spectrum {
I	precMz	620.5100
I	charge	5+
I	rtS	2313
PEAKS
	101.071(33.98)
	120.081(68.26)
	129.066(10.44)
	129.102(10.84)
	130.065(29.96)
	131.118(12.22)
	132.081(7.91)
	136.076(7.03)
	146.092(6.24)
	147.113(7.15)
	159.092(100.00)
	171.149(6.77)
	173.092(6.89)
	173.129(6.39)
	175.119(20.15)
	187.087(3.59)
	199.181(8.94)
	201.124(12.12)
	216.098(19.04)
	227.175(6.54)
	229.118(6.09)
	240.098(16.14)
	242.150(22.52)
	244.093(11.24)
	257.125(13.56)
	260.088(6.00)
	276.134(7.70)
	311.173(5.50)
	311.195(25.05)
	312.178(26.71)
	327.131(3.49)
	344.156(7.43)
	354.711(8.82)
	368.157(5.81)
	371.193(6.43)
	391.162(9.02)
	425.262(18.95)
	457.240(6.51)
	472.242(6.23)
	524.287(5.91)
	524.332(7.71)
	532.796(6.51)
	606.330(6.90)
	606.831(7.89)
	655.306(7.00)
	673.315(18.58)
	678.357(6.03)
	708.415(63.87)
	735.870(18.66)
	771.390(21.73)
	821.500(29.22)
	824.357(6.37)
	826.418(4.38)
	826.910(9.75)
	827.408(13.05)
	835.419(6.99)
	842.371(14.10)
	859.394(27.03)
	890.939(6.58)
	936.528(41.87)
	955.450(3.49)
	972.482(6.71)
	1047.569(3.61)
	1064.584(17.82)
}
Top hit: LQETSNWLLSQQ(+0.98)QADGSFQDLSPVIHR
Confidence in the match: 35%
Alternative assignments: LQETSNWLLSQ(+0.98)QQADGSFQDLSPVIHR, 30%; LQETSNWLLSQQQADGSFQDLSPVIHR as its M+1 isotope, 30%
Annotation (top candidate): 159.09 (immonium W) | 120.08 (immonium F) | 708.42 (y6) | 936.53 (y8) | 101.07 (immonium Q) | 821.50 (y7) | 859.39 (b7) | 312.18 (y2) | 311.20 (y5++) | 242.15 (b2) | 771.39 (y14++) | 175.12 (y1) | 216.10 (int(SQ)) | 425.26 (y3) | 735.87 (y13++) | 673.32 (b6) | 1064.58 (y9) | 842.37 (b7-NH3) | 827.41 (y15-NH3++ iso1) | 201.12 (int(LS)) | 244.09 (int(QD)) | 826.91 (y15-NH3++) | 391.16 (int(FQD)) | 199.18 (int(LL-CO)) | 354.71 (y6++) | 606.83 (y10++ iso1) | 524.33 (y4) | 276.13 (int(FQ)) | 655.31 (b6-H2O) | 835.42 (y15++) | 606.33 (y10++) | 972.48 (b8) | 890.94 (y16-H2O++) | 227.18 (int(LL)) | 532.80 (y9++) | 371.19 (b3) | 173.13 (int(LS-CO)) | 472.24 (b4) | 229.12 (int(DL)) | 678.36 (y12++) | 260.09 (int(DGS)) | 524.29 (y9-NH3++) | 826.42 (y15-H2O++) | 955.45 (b8-NH3)

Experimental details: Material from Homo sapiens was analysed. Conditions of this sample: material: blood plasma; clinical group: obesity; extract: undepleted plasma digest. The enzyme used for digestion was trypsin. Method used for fragmentation: HCD.